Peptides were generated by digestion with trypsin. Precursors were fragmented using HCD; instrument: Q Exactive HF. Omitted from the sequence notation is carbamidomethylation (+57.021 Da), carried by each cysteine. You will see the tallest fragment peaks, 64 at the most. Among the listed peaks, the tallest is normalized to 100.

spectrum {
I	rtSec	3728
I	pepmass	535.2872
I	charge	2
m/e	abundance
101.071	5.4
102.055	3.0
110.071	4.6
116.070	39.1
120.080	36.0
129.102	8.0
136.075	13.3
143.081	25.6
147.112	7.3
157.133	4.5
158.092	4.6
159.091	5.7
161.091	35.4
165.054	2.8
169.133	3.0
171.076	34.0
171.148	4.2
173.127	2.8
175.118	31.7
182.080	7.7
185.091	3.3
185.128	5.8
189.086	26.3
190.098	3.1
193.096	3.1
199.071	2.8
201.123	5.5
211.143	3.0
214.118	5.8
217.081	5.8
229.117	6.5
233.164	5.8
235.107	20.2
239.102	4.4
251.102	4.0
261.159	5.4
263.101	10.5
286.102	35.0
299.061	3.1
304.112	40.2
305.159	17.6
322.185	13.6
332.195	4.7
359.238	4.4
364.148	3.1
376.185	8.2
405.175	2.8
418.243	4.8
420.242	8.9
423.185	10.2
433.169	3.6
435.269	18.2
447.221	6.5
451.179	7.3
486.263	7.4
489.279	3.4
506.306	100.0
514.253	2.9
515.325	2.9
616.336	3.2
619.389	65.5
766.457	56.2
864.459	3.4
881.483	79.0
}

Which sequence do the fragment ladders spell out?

At charge 2+, a precursor m/z of 535.2872 gives a neutral mass of 1068.560 Da.

Stepping through the y ions from the C-terminus, beginning from water plus a proton (19.018):
y1 175.118: +156.100 = R
y2 322.185: +147.067 = F
y3 435.269: +113.084 = L/I
y4 506.306: +71.037 = A
y5 619.389: +113.083 = L/I
y6 766.457: +147.068 = F
y7 881.483: +115.026 = D
Going from the last y ion to the whole peptide (MH+): 188.08 = a gap consistent with S + T

b series, read from the N-terminus, beginning at a proton (1.007):
b2 189.086: +188.079 = a gap consistent with G + M, or S + T
b3 304.112: +115.026 = D
b4 451.179: +147.067 = F

Partial sequence: [gap 188.079]DFLALFR. Any L could be I.

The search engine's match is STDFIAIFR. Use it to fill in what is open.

188.079 = ST (calculated 188.080)
Calculated mass 1068.560 Da; observed 1068.560 Da.

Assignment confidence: 99%
Annotated peaks: 506.306 y4+, 881.483 y7+, 619.389 y5+, 766.457 y6+, 304.112 b3+, 120.080 imm F, 161.091 a2+, 286.102 b3-H2O+, 171.076 b2-H2O+, 175.118 y1+, 189.086 b2+, 235.107 internal DF-CO, 435.269 y3+, 305.159 y2-NH3+, 322.185 y2+, 263.101 internal DF, 423.185 a4+, 376.185 internal DFI, 451.179 b4+, 447.221 internal DFIA, 217.081 internal TD, 185.128 internal IA, 233.164 internal FI-CO, 261.159 internal FI, 418.243 y3-NH3+, 332.195 internal FIA, 158.092 y1-NH3+, 157.133 internal IA-CO, 433.169 b4-H2O+, 489.279 y4-NH3+, 864.459 y7-NH3+, 364.148 internal TDF, 199.071 internal TD-H2O